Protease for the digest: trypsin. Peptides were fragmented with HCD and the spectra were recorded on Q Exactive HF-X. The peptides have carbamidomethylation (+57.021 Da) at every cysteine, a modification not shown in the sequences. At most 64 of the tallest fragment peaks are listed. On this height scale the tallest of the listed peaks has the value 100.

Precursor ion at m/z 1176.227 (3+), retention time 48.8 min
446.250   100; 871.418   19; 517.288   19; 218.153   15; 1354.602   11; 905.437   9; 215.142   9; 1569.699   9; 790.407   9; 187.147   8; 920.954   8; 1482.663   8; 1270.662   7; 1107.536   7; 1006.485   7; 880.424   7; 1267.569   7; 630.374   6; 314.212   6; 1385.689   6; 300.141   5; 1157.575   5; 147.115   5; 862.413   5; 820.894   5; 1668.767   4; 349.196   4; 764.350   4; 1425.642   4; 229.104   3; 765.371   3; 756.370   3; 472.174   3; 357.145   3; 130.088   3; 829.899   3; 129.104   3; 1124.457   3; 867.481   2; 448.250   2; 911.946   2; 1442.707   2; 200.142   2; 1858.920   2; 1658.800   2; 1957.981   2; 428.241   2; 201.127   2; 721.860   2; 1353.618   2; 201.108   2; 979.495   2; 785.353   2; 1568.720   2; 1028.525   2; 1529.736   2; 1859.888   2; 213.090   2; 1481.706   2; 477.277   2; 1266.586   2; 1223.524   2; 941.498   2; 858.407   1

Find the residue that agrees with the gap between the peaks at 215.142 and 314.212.
Gap of 99.070 observed, consistent with residue mass 99.068 for valine (V).

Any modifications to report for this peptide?
Yes, report deamidation on N26.

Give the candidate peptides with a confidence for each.
- TIVYNVNHSELDGSETVVSGASCTTN(+0.98)CLAPMAK	0.99

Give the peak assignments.
y1-H2O: 129.104
y1-NH3: 130.088
y1: 147.115
a2: 187.147
y2-H2O: 200.142
int PM-CO: 201.108
y2-NH3: 201.127
b2: 215.142
y2: 218.153
int PM: 229.104
int APM: 300.141
b3: 314.212
y3: 349.196
y4-H2O: 428.241
y4: 446.250
b4: 477.277
y5: 517.288
y6: 630.374
b13++: 721.860
b14-H2O++: 756.370
b14++: 765.371
y15++: 785.353
y7: 790.407
b15-H2O++: 820.894
b15++: 829.899
b16-H2O++: 871.418
b16++: 880.424
y8: 905.437
b17-H2O++: 920.954
b8: 941.498
b18++: 979.495
y9: 1006.485
b9: 1028.525
y10: 1107.536
b10: 1157.575
y11: 1267.569
b11: 1270.662
y26-NH3++: 1353.618
y12: 1354.602
b12: 1385.689
y13: 1425.642
b13: 1442.707
y14: 1482.663
b14: 1529.736
y15: 1569.699
b15: 1658.800
y16: 1668.767
b17: 1858.920
b18: 1957.981

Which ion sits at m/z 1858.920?
At m/z 1858.920: b17, corresponding to the first 17 residues (TIVYNVNHSELDGSETV), charge 1+.